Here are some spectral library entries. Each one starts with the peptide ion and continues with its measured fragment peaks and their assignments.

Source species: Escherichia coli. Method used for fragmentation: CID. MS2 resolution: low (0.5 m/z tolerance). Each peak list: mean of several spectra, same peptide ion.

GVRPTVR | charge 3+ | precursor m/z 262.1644
129.20(90) = a2
157.10(72)
236.80(27) = y4^2+
242.20(13)
243.30(21) = y6^3+
256.30(413)
274.20(21) = y2
305.80(81) = b6^2+ or y5-18^2+
313.20(19)
314.80(1000) = y5^2+
315.80(14)
364.20(16)
375.20(12)
Probability correct: 99%

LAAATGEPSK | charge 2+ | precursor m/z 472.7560
185.30(316) = b2
256.30(207) = b3
304.20(116)
327.20(149) = b4
329.30(114)
331.30(191) = y3
370.10(154)
371.80(221)
375.30(133)
380.80(116)
403.70(117)
404.60(134)
409.10(137)
410.10(277)
411.10(121)
417.10(171)
418.30(139)
421.90(146)
427.10(132)
427.90(349)
430.00(286)
434.90(209)
436.00(230)
437.10(141)
438.10(163)
441.50(204)
442.20(306)
443.50(291)
445.30(245)
447.60(393)
448.70(126)
506.70(118)
512.80(125)
517.20(393) = y5
518.10(177) = y5 M+1
519.70(119)
520.80(121)
524.00(113)
528.20(114)
534.40(141)
536.00(161)
548.60(120)
552.60(156)
559.10(148)
570.80(216)
572.00(137)
576.50(136)
577.20(162)
578.40(181)
581.00(127)
582.80(138)
586.30(114)
599.40(282)
607.10(204)
614.40(308) = b7
615.50(243)
618.30(807) = y6
619.40(150) = y6 M+1
635.50(167)
689.40(399) = y7
742.50(192)
760.30(1000) = y8
761.50(324)
831.50(173) = y9
Probability correct: 99%

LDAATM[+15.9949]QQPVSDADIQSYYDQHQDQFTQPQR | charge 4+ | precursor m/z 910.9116
400.30(132) = y3
585.40(108)
629.20(161) = y5
630.30(101)
673.20(90)
684.60(93)
698.20(167)
707.00(96) = y11^2+
747.40(98) = b7
756.40(99)
764.70(171)
786.30(120)
826.40(84)
846.00(552) = y13^2+
847.00(115)
857.50(323) = y21^3+
858.50(118)
875.40(625) = b8
876.40(284) = b8 M+1
878.40(92)
923.00(103) = y23^3+
927.70(311) = y14^2+
928.50(125)
959.80(130)
962.20(114)
965.20(105)
966.70(80)
971.10(1000) = y15^2+
972.10(201)
1005.10(285)
1008.70(115)
1017.60(112)
1018.60(96)
1026.10(540) = y16-18^2+
1027.10(388)
1032.50(165)
1035.20(812) = y16^2+
1036.00(261)
1038.90(173)
1057.70(235) = b19^2+
1071.40(247) = b10
1072.60(131) = b10 M+1
1075.70(253)
1081.70(247)
1082.20(202)
1091.30(294)
1092.50(214)
1115.40(86) = b20^2+
1140.20(114)
1148.70(266)
1149.60(238)
1184.30(98) = y19^2+
1185.20(137)
1242.30(137) = y20^2+
1276.60(214)
1277.10(125)
1285.70(689) = y21^2+
1286.50(355)
1375.00(96)
1384.30(170)
1433.20(105) = b25^2+
1459.50(109) = b14
1572.60(89) = b15
1573.50(78) = b15 M+1
Probability correct: 99%

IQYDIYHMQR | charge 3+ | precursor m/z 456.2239
225.10(31) = b2-17
242.10(51) = b2
286.20(11)
375.10(12)
413.20(15)
424.40(68) = y6^2+
425.20(13)
434.20(18) = y3
481.90(48) = y7^2+
554.70(14)
563.30(1000) = y8^2+
563.90(401)
571.30(24) = y4
618.70(226) = y9-18^2+ or y9-17^2+
619.50(89)
627.20(127) = y9^2+
628.10(57)
734.30(18) = y5
Probability correct: 99%

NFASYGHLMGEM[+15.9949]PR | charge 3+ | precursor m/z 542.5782
217.10(11)
234.20(57) = a2
245.20(13)
262.20(64) = b2
333.20(30) = b3
403.30(12)
418.50(19)
419.30(15)
429.10(12)
436.40(14)
451.40(25)
460.00(14)
464.20(12)
470.60(19)
473.10(21)
477.70(12)
490.10(14)
494.10(17)
497.10(16)
498.40(26)
499.30(14)
502.40(53)
503.80(31)
504.90(30)
506.30(18)
507.20(17)
508.00(55)
510.00(16)
511.10(19)
512.30(56)
513.80(35)
515.50(37)
516.40(17)
565.50(23)
603.90(60) = y10^2+
605.20(38) = y5
606.30(15) = y5 M+1
632.30(15)
633.00(13)
638.20(27)
647.50(333) = y11^2+
648.40(22)
650.90(15)
654.50(16)
655.50(14)
671.60(13)
674.00(70)
675.10(18)
676.20(16)
682.00(12)
683.00(1000) = y12^2+
683.80(173)
685.50(89)
687.40(31)
688.60(15)
691.30(12)
693.80(18)
706.50(12)
736.40(25) = y6
740.20(22)
752.40(12)
756.50(23) = y13^2+
761.50(90)
762.60(16)
Probability correct: 95%
Close rivals: NFASYGHLM[+15.9949]GEMPR (confidence 5%)